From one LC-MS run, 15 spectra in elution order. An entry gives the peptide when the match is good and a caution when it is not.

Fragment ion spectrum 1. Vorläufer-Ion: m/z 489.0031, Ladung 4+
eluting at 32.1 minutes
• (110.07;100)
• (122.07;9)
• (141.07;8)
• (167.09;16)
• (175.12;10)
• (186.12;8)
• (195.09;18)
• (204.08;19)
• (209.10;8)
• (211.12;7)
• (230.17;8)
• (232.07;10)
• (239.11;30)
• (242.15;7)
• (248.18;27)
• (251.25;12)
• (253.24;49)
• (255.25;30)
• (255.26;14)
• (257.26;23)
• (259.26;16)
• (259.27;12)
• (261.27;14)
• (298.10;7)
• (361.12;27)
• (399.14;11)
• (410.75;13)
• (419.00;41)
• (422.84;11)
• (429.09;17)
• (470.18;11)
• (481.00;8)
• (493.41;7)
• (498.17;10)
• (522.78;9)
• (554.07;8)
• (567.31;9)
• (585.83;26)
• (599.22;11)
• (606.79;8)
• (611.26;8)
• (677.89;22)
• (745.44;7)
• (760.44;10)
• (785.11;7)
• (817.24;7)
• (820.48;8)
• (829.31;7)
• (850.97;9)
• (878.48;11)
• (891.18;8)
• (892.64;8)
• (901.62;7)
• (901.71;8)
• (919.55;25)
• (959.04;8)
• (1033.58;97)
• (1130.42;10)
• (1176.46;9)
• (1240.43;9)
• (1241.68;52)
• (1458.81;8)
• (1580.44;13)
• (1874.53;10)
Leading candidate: THC[+57.0215]AEIAHNVSSK[+229.1629]NR (confidence 0.99)
Molecular formula: C77[13C]4H134N27[15N]O26S; Matched intensity: 49%; Species: Cyprinodon variegatus; Order not fixed by the main ion series: T1-H2, S11-N14
Annotation: 110.07 [immonium H], 175.12 [y1], 204.08 [int(C[+57.0215]A-CO)], 209.10 [int(AH)], 211.12 [a2], 230.17 [cleaved tag], 232.07 [int(C[+57.0215]A)], 239.11 [b2], 298.10 [int(HC[+57.0215])], 361.12 [int(C[+57.0215]AE)], 399.14 [b3], 410.75 [y5(2+)], 470.18 [b4], 498.17 [int(HC[+57.0215]AE)], 585.83 [y8(2+)], 599.22 [b5], 677.89 [y10(2+)], 820.48 [y5], 919.55 [y6], 1033.58 [y7], 1241.68 [y9]

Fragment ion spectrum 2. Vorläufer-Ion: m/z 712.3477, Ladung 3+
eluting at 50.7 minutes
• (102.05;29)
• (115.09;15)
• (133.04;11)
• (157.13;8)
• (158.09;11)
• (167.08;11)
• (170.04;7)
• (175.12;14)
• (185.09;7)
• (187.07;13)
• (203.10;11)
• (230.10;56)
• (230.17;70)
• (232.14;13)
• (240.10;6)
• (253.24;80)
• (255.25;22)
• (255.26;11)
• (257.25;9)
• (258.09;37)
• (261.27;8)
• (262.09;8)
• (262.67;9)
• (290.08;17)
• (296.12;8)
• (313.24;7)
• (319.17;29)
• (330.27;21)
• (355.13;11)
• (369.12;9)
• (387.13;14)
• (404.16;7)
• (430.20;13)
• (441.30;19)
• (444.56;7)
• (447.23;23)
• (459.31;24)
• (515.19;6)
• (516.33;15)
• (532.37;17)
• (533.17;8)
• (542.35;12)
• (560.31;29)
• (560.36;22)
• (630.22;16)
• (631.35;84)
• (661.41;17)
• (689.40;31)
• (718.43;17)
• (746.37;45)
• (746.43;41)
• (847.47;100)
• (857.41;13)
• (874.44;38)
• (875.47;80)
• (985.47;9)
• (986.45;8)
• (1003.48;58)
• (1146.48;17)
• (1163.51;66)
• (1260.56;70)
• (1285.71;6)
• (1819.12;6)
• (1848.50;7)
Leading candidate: K[+229.1629]TTEGEPC[+57.0215]EQDALQSGR (confidence 0.85); [+229.1629]-KTTEGEPC[+57.0215]EQDALQSGR (confidence 0.10)
Positional isomers that this scan does not fully resolve.
Molecular formula: C83[13C]4H144N25[15N]O34S; Matched intensity: 83%; Species: Cyprinodon variegatus; Order not fixed by the main ion series: K1-T2
Annotation (best match): 102.05 [immonium E], 133.04 [immonium C(cam)], 158.09 [y1-NH3], 175.12 [y1], 185.09 [int(TT-H2O)], 187.07 [int(EG)], 203.10 [int(TT)], 230.10 [int(PC[+57.0215]-CO)], 230.17 [cleaved tag], 232.14 [y2], 258.09 [int(PC[+57.0215])], 262.09 [int(C[+57.0215]E-CO)], 290.08 [int(C[+57.0215]E)], 319.17 [y3], 330.27 [a1], 369.12 [int(EPC[+57.0215]-H2O)], 387.13 [int(EPC[+57.0215])], 430.20 [y4-NH3], 441.30 [b2-H2O], 447.23 [y4], 459.31 [b2], 515.19 [int(PC[+57.0215]EQ)], 532.37 [a3], 533.17 [int(C[+57.0215]EQD)], 542.35 [b3-H2O], 560.31 [y5], 560.36 [b3], 630.22 [int(PC[+57.0215]EQD)], 631.35 [y6], 661.41 [a4], 689.40 [b4], 718.43 [a5], 746.37 [y7], 746.43 [b5], 847.47 [a6], 857.41 [y8-NH3], 874.44 [y8], 875.47 [b6], 985.47 [y9-H2O], 986.45 [y9-NH3], 1003.48 [y9], 1146.48 [y10-NH3], 1163.51 [y10], 1260.56 [y11]

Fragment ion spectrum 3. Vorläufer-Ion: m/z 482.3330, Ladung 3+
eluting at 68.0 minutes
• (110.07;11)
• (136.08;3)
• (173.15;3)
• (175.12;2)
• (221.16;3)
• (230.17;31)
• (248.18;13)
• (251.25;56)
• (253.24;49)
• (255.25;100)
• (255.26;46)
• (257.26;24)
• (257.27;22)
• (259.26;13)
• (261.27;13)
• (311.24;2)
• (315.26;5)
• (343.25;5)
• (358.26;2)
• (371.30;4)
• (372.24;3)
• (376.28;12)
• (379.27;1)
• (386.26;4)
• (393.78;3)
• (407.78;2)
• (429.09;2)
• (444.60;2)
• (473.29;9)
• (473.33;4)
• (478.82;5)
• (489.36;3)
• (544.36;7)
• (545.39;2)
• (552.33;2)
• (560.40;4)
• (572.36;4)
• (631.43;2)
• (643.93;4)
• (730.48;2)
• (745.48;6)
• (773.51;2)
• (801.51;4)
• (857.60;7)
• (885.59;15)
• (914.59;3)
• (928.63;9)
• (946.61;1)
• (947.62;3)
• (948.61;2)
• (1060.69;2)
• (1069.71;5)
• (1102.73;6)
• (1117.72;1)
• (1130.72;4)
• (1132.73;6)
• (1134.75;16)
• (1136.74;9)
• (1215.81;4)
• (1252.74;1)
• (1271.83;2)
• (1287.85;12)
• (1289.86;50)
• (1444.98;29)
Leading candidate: [+229.1629]-LNAK[+229.1629]ALK[+229.1629] (confidence 0.45)
Annotation: 230.17 [cleaved tag], 315.26 [a1], 343.25 [b1], 358.26 [y1-H2O], 376.28 [y1], 478.82 [b5(2+)], 489.36 [y2], 560.40 [y3], 857.60 [a4], 885.59 [b4], 1069.71 [b6], 1102.73 [y6], 1444.98 [precursor]

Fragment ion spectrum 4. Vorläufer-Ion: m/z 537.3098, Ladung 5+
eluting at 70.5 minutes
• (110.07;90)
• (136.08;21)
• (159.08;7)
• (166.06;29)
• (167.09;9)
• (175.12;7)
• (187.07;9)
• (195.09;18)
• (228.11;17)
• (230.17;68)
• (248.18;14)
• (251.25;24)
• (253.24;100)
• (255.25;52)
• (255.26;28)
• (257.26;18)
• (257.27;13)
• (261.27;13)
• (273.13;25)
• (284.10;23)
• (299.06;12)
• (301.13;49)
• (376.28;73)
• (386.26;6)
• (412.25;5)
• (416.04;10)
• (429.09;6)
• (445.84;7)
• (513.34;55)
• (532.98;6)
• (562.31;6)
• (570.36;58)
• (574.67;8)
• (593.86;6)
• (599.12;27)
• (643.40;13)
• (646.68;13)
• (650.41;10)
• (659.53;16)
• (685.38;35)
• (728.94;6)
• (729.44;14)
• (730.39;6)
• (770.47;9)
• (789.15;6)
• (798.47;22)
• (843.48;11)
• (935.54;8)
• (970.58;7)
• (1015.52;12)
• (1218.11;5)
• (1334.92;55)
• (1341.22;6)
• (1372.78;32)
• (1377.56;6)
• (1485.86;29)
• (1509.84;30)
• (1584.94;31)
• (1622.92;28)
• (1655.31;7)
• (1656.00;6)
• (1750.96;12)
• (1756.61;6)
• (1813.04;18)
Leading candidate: YHGEVK[+229.1629]AEGDK[+229.1629]LVIDGHK[+229.1629] (confidence 0.90)
Molecular formula: C112[13C]12H199N28[15N]3O34; Matched intensity: 37%; Species: Cyprinodon variegatus; Order not fixed by the main ion series: Y1-H2, G3-E8, G9-V13
Annotation: 110.07 [immonium H], 136.08 [immonium Y], 230.17 [cleaved tag], 273.13 [a2], 301.13 [b2], 376.28 [y1], 513.34 [y2], 570.36 [y3], 643.40 [int(GEVK[+229.1629])], 685.38 [y4], 770.47 [y10(2+)], 798.47 [y5]

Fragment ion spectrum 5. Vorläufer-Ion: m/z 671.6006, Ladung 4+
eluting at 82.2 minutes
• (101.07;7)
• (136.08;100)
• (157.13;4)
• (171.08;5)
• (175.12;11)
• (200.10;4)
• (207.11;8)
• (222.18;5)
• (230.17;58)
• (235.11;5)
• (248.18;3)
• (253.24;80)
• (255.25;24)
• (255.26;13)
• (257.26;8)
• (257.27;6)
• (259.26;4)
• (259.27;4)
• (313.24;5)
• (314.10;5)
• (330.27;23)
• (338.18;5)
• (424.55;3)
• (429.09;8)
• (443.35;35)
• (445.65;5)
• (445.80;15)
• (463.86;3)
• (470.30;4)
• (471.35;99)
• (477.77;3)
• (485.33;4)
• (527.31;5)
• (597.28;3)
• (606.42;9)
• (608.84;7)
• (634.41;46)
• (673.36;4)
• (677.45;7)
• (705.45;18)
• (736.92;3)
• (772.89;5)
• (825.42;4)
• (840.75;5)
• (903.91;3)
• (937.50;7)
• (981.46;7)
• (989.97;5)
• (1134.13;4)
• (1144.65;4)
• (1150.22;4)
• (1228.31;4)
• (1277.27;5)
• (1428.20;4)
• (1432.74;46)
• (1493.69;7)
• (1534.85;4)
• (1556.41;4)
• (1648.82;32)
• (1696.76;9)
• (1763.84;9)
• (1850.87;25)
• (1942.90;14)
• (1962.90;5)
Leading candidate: K[+229.1629]IYAQSDSESEYVK[+229.1629]C[+57.0215]VYR (confidence 0.98)
Molecular formula: C113[13C]8H189N27[15N]2O37S; Matched intensity: 67%; Order not fixed by the main ion series: K1-I2, S8-E9, C15-V16
Annotation: 101.07 [immonium Q], 136.08 [immonium Y], 175.12 [y1], 200.10 [int(AQ)], 207.11 [int(YA-CO)], 230.17 [cleaved tag], 235.11 [int(YA)], 330.27 [a1], 338.18 [y2], 443.35 [a2], 471.35 [b2], 477.77 [y5(2+)], 527.31 [y6(2+)], 597.28 [y4], 606.42 [a3], 608.84 [y7(2+)], 634.41 [b3], 673.36 [y8(2+)], 677.45 [a4], 705.45 [b4], 772.89 [y10-NH3(2+)], 937.50 [y5-NH3], 981.46 [y14-NH3(2+)], 989.97 [y14(2+)], 1432.74 [y9], 1648.82 [y11], 1763.84 [y12], 1850.87 [y13]

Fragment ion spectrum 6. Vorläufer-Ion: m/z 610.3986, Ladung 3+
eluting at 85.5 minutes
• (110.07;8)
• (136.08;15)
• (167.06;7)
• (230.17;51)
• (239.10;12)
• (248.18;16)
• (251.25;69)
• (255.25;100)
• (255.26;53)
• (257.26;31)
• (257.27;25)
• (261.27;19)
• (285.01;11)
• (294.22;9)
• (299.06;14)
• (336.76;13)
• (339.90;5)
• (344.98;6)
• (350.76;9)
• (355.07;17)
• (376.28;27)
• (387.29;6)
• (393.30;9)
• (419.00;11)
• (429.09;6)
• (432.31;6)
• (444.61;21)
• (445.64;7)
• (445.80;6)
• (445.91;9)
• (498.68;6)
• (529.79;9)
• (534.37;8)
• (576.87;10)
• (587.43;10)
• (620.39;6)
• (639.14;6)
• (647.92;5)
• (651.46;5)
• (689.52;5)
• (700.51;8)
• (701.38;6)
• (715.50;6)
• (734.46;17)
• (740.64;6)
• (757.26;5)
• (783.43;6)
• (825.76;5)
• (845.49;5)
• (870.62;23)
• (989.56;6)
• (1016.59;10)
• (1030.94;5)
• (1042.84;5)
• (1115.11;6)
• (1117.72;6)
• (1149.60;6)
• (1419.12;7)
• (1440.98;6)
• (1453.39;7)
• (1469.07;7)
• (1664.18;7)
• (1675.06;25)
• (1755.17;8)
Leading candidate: [+229.1629]-K[+229.1629]LLGPQGSTIK[+229.1629] (confidence 0.99)
Molecular formula: C75[13C]12H152N17[15N]3O21; Matched intensity: 21%; Species: Cyprinodon variegatus; Order not fixed by the main ion series: P5-Q6, T9-I10
Annotation: 230.17 [cleaved tag], 294.22 [b1(2+)], 350.76 [b2(2+)], 376.28 [y1], 576.87 [b7(2+)], 587.43 [b1], 620.39 [b8(2+)], 700.51 [b2], 734.46 [y5], 845.49 [y6-NH3], 870.62 [b4], 1016.59 [y8]

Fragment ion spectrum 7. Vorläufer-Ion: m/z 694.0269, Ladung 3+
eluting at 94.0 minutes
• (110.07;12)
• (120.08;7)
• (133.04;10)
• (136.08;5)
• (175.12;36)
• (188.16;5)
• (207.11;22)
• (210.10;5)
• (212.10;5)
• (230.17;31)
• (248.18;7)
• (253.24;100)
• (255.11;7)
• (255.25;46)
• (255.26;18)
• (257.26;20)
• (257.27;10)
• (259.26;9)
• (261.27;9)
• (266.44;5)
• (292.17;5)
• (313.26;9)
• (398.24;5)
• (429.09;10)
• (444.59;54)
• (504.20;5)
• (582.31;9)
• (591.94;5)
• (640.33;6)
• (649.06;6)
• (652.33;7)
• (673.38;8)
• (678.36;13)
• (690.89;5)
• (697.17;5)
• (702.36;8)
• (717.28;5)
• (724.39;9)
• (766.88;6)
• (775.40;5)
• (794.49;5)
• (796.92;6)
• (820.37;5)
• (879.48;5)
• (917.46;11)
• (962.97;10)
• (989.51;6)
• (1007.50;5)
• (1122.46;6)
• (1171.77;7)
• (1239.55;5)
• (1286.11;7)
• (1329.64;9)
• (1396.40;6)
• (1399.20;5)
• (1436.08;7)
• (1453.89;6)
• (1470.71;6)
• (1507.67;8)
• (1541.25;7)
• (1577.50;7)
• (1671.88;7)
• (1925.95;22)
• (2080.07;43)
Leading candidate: K[+229.1629]WEEDRETVFAGLDR (confidence 0.70); [+229.1629]-KWEEDRETVFAGLDR (confidence 0.20)
Positional isomers that this scan does not fully resolve.
Species: Cyprinodon variegatus
Annotation (best match): 120.08 [immonium F], 175.12 [y1], 230.17 [cleaved tag], 582.31 [y10(2+)], 652.33 [b8(2+)], 673.38 [b3], 678.36 [y6], 766.88 [b10-NH3(2+)], 775.40 [b10(2+)], 917.46 [b5], 989.51 [y9-H2O], 2080.07 [precursor]

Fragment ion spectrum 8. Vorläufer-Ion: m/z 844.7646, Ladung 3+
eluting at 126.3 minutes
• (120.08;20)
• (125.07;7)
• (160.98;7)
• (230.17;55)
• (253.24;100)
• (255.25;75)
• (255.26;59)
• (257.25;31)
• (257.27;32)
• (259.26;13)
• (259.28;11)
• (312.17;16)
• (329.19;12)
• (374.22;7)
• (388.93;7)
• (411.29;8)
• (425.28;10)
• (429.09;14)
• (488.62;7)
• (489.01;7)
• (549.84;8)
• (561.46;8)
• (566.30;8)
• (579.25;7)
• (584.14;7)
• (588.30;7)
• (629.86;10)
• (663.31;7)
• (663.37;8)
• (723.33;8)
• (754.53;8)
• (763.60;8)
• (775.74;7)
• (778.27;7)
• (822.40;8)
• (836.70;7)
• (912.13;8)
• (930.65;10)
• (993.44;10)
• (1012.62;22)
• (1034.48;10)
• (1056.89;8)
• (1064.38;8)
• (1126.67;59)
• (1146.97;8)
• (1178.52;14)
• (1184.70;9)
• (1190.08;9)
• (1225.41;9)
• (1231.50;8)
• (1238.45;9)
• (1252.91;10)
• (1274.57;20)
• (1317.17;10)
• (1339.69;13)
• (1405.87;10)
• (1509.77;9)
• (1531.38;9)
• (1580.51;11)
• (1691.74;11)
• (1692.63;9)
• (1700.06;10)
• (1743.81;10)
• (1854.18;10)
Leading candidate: [+229.1629]-VK[+229.1629]YYNMPWGAGVSMC[+57.0215]PGR as its M+1 isotope (confidence 0.65)
Annotation: 230.17 [cleaved tag], 312.17 [y3-NH3], 329.19 [y3], 425.28 [b3(2+)], 1012.62 [b4], 1126.67 [b5], 1274.57 [y12]

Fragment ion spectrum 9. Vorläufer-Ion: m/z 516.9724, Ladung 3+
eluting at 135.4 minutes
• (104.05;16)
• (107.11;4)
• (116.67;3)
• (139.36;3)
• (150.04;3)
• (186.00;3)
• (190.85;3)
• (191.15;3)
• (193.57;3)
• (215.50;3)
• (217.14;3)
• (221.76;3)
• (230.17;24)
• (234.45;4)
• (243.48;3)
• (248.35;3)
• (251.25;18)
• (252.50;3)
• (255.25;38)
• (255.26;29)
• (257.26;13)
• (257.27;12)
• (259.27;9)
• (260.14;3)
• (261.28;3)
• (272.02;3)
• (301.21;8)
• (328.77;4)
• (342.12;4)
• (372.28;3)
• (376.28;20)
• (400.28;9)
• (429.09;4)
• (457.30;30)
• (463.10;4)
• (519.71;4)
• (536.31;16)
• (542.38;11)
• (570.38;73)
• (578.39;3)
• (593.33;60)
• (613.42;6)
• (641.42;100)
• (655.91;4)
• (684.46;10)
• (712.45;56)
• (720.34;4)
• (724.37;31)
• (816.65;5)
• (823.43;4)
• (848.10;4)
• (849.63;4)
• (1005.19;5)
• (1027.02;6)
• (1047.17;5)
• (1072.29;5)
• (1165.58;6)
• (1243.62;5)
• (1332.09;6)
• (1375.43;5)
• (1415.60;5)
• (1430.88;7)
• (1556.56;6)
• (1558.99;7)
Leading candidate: [+229.1629]-AVGLAAIMGC[+57.0215]K[+229.1629] (confidence 0.99)
Molecular formula: C62[13C]8H123N15[15N]2O17S2; Matched intensity: 62%; Species: Cyprinodon variegatus; Order not fixed by the main ion series: none
Annotation: 104.05 [immonium M], 230.17 [cleaved tag], 260.14 [y2-NH3(2+)], 301.21 [b1], 372.28 [a2], 376.28 [y1], 400.28 [b2], 457.30 [b3], 536.31 [y2], 542.38 [a4], 570.38 [b4], 593.33 [y3], 613.42 [a5], 641.42 [b5], 684.46 [a6], 712.45 [b6], 724.37 [y4]

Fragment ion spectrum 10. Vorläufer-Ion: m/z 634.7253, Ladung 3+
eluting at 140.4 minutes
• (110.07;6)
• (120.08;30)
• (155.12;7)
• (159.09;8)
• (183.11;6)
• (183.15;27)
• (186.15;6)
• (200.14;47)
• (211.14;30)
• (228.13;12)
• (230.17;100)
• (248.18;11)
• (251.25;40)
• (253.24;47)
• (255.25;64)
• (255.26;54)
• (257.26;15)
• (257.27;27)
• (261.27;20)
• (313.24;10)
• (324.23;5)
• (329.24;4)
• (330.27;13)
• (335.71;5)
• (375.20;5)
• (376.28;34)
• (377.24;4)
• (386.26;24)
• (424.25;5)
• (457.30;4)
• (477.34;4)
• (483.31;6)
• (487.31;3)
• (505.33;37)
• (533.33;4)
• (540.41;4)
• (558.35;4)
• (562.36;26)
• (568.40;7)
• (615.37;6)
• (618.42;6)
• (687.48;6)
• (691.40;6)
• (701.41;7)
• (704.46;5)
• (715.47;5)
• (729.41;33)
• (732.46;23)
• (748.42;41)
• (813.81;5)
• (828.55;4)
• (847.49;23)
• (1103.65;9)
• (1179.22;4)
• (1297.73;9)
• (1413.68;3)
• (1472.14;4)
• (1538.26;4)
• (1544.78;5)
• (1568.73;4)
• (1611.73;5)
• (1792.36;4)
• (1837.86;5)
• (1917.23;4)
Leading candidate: NLFK[+229.1629]PLIVGEWK[+229.1629] (confidence 0.99)
Molecular formula: C87[13C]8H150N18[15N]2O20; Matched intensity: 39%; Species: Cyprinodon variegatus; Order not fixed by the main ion series: N1-L2, P5-I7
Annotation: 120.08 [immonium F], 159.09 [immonium W], 200.14 [a2], 228.13 [b2], 230.17 [cleaved tag], 324.23 [int(PLI)], 375.20 [b3], 376.28 [y1], 424.25 [y5(2+)], 562.36 [y2], 568.40 [int(K[+229.1629]PL)], 618.42 [int(LFK[+229.1629])], 691.40 [y3], 704.46 [a4], 715.47 [int(LFK[+229.1629]P)], 732.46 [b4], 748.42 [y4], 847.49 [y5]

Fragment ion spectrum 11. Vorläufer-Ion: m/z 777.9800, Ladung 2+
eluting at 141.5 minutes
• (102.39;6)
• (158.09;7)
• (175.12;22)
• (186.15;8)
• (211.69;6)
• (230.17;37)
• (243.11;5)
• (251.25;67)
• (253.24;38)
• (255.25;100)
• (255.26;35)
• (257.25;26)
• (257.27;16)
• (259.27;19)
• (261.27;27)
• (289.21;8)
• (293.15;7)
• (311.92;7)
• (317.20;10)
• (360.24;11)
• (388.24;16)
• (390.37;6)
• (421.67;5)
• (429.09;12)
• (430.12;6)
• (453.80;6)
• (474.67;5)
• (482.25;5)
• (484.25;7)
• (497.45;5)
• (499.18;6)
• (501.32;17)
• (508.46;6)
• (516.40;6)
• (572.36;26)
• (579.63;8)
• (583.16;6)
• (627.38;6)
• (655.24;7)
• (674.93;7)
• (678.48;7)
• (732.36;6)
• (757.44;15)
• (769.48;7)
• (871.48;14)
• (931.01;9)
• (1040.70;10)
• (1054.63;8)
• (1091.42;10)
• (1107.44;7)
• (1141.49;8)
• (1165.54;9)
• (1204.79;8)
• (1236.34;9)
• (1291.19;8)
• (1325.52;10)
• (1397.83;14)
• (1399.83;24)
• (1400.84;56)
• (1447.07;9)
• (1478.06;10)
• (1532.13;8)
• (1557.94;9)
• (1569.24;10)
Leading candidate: [+229.1629]-SALAANNLLLGLR (confidence 0.99)
Molecular formula: C66[13C]4H124N19[15N]O19; Matched intensity: 21%; Species: Cyprinodon variegatus; Order not fixed by the main ion series: A5-N6, L8-L12
Annotation: 158.09 [y1-NH3], 175.12 [y1], 230.17 [cleaved tag], 289.21 [a1], 317.20 [b1], 360.24 [a2], 388.24 [b2], 501.32 [b3], 572.36 [b4], 757.44 [b6], 871.48 [b7], 1054.63 [y10]

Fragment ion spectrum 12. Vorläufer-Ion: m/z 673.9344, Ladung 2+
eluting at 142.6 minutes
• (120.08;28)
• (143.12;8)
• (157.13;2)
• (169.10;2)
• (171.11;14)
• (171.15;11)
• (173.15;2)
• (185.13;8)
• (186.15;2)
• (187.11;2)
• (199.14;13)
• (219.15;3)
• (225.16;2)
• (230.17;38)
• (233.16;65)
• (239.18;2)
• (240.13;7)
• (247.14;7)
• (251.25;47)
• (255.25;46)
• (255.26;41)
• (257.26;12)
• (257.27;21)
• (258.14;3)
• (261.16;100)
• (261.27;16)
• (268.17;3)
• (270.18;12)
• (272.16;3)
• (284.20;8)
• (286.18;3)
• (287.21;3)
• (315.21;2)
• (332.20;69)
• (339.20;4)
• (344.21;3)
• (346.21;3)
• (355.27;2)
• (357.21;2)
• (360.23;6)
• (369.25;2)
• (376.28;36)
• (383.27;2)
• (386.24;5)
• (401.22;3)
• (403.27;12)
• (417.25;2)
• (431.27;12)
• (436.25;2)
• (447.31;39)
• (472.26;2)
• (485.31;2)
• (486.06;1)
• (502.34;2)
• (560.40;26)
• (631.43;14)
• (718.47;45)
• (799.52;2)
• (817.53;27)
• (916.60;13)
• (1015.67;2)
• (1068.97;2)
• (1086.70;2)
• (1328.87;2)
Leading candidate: FLAVVVSALAK[+229.1629] (confidence 0.99)
Molecular formula: C62[13C]4H112N13[15N]O15; Matched intensity: 72%; Species: Cyprinodon variegatus; Order not fixed by the main ion series: F1-L2
Annotation: 120.08 [immonium F], 143.12 [int(AV-CO)], 157.13 [int(LA-CO)], 169.10 [int(VS-H2O)], 171.11 [int(AV)], 171.15 [int(VV-CO)], 185.13 [int(LA)], 187.11 [int(VS)], 199.14 [int(VV)], 230.17 [cleaved tag], 233.16 [a2], 240.13 [int(VSA-H2O)], 258.14 [int(VSA)], 261.16 [b2], 268.17 [int(VVS-H2O)], 270.18 [int(AVV)], 272.16 [int(SAL)], 284.20 [int(LAV)], 286.18 [int(VVS)], 332.20 [b3], 357.21 [int(VVSA)], 369.25 [int(AVVV)], 376.28 [y1], 383.27 [int(LAVV)], 403.27 [a4], 431.27 [b4], 447.31 [y2], 560.40 [y3], 631.43 [y4], 718.47 [y5], 799.52 [y6-H2O], 817.53 [y6], 916.60 [y7], 1015.67 [y8], 1086.70 [y9]

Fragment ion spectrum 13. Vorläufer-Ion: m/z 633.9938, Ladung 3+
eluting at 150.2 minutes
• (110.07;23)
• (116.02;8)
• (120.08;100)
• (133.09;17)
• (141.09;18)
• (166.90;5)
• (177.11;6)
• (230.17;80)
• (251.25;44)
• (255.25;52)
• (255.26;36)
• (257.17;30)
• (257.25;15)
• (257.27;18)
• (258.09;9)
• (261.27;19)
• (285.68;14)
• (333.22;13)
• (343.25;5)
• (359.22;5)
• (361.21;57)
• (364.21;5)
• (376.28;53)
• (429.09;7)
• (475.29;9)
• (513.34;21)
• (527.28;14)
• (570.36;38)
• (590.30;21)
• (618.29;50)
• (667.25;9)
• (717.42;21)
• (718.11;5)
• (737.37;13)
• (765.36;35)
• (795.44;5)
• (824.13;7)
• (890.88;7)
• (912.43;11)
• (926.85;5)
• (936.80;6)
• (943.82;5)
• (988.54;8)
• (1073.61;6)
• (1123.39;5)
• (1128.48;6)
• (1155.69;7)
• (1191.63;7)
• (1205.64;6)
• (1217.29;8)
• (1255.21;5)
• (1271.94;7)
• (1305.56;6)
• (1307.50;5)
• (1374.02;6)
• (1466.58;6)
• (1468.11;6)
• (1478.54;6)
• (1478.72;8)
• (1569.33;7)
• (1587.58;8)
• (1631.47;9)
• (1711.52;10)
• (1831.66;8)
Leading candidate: [+229.1629]-MPC[+57.0215]FFN[+0.9840]GVFGHK[+229.1629] (confidence 0.90)
Molecular formula: C83[13C]8H132N18[15N]2O20S2; Matched intensity: 57%; Species: Cyprinodon variegatus; Order not fixed by the main ion series: P2-C3, N6-V8
Annotation: 110.07 [immonium H], 120.08 [immonium F], 230.17 [cleaved tag], 257.17 [y2(2+)], 258.09 [int(PC[+57.0215])], 285.68 [y3(2+)], 333.22 [a1], 359.22 [y4(2+)], 361.21 [b1], 376.28 [y1], 513.34 [y2], 570.36 [y3], 590.30 [a3], 618.29 [b3], 667.25 [int(PC[+57.0215]FFN[+0.9840])], 717.42 [y4], 737.37 [a4], 765.36 [b4], 912.43 [b5], 988.54 [y7]

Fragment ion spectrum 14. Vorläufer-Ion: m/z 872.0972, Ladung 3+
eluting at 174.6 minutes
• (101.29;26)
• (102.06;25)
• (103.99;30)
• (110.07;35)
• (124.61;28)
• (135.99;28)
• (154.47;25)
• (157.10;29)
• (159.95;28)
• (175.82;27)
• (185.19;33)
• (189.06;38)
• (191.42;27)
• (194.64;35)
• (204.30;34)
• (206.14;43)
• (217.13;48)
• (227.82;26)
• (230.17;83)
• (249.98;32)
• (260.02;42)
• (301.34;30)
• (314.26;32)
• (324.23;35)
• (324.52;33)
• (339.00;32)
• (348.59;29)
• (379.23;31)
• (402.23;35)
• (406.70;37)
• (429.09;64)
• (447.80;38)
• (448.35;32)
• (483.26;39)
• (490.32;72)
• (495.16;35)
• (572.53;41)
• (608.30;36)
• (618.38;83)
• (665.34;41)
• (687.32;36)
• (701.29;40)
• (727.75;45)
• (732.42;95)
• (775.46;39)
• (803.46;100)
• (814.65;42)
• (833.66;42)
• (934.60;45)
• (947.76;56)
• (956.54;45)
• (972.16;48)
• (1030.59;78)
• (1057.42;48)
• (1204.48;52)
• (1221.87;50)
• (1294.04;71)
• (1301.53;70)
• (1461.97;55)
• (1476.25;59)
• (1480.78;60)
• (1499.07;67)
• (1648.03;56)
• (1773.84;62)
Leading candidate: [+229.1629]-FLQNAIGGVPSPFD[+57.0215]C[+57.0215]YLC[+57.0215]NR (confidence 0.35)
Annotation: 230.17 [cleaved tag], 490.32 [b2], 618.38 [b3], 732.42 [b4], 775.46 [a5], 803.46 [b5], 956.54 [b7-NH3], 1030.59 [b8], 1057.42 [y7], 1204.48 [y8], 1301.53 [y9]

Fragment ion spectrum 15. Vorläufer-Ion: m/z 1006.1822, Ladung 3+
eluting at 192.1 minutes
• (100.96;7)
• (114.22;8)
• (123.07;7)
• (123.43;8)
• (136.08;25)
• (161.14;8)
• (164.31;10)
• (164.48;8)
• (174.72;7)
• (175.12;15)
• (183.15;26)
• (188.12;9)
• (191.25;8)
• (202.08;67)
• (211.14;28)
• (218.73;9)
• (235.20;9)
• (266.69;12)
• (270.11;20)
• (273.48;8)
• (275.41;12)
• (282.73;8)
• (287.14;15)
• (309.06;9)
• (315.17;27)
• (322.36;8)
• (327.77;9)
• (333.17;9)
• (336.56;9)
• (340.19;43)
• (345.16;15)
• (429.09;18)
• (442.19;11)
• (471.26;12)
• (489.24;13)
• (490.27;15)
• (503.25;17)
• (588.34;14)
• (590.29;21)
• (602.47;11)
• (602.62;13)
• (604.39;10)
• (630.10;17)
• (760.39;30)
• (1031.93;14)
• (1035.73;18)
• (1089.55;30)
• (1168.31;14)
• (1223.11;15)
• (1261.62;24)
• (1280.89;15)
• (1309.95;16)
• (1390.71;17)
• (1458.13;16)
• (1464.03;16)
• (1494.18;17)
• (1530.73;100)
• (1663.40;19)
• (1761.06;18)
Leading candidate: SNLVGMGVIPLEYLPGDTAESLGLTGQER (confidence 0.90)
Molecular formula: C131H214N34O45S; Matched intensity: 48%; Species: Cyprinodon variegatus; Order not fixed by the main ion series: S1-N2, V4-G5, M6-L14, P15-D17, T18-A19, E20-L22, G23-L24, G26-E28
Annotation: 136.08 [immonium Y], 175.12 [y1], 202.08 [b2], 270.11 [int(PGD)], 287.14 [y2-NH3], 315.17 [b3], 340.19 [int(PLE)], 345.16 [int(VGMG)], 442.19 [int(PGDTA)], 471.26 [b5], 489.24 [y4], 503.25 [int(PLEY)], 590.29 [y5], 760.39 [y7], 1089.55 [y10], 1261.62 [y12], 1530.73 [y15]

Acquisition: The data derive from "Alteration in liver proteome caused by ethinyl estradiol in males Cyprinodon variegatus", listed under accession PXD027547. Taxon: Cyprinodon variegatus. Recorded for this sample: run type: fraction series; material: liver; sex: male; TMT mix: 5 ethinyl estradiol 100 ng/L pools and 5 solvent control (DMSO) pools; time: 7 days exposure. Peptides were produced with trypsin as the protease. Acquisition instrument: LTQ Orbitrap Elite.